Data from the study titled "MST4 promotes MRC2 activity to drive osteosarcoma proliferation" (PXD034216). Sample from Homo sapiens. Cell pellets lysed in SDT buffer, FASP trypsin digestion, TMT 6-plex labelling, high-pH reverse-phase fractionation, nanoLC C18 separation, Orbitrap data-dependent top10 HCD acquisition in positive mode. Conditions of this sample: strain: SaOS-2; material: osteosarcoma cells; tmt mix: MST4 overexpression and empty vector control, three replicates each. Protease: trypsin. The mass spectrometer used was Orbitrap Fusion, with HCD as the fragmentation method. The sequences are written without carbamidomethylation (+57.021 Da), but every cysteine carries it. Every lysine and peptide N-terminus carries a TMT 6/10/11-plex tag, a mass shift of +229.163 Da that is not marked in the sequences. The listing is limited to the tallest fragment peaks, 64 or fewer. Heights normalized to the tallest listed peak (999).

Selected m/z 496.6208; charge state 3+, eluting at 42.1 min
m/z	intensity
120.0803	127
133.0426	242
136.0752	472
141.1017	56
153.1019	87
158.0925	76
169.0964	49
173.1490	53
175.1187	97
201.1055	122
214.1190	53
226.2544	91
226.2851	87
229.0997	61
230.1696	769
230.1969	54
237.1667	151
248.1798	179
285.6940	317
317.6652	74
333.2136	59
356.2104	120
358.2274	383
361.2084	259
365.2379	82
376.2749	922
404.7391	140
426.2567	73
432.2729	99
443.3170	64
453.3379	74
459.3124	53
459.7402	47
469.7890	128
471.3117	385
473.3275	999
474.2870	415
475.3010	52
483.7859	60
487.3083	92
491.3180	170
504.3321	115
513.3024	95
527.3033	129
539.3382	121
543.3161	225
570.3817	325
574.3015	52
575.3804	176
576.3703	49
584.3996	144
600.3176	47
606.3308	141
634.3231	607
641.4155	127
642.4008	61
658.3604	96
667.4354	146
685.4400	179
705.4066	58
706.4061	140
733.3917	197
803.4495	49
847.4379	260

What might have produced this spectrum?
MLCVNAPPK, confident

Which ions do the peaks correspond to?
376.27 y1
473.33 y2
237.17 y2²⁺
570.38 y3
285.69 y3²⁺
641.42 y4
361.21 b1
474.29 b2
634.32 b3
733.39 b4
847.44 b5
333.21 a1
606.33 a3
141.10 internal-AP-CO
169.10 internal-AP
214.12 internal-VN
133.04 immonium C(cam)
230.17 whole tag